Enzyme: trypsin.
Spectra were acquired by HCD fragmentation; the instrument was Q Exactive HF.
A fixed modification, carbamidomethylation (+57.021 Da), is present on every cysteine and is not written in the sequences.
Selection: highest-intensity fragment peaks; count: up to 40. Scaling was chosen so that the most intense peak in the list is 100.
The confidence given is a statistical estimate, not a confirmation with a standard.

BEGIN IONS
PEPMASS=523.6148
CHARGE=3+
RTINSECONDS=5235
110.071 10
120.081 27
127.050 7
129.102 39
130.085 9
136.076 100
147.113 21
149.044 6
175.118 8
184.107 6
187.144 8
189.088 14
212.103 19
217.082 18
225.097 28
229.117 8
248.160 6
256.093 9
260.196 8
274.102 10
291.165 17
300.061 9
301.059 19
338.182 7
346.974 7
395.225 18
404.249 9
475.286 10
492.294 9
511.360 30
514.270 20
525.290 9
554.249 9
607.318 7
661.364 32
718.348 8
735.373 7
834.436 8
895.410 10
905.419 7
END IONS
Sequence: KVAVLYGNDDVFTK (good, 90%)
Modifications: none
Molecular formula: C72H113N17O22
Precursor mass error: -1.3 ppm
Backbone bonds with an ion: 5 of 13
Fragment matches: y1 (147.113), y2 (248.160), y3 (395.225), y8 (895.410), b5 (511.360), y1-H2O (129.102), y1-NH3 (130.085), Imm-F (120.081), Imm-Y (136.076)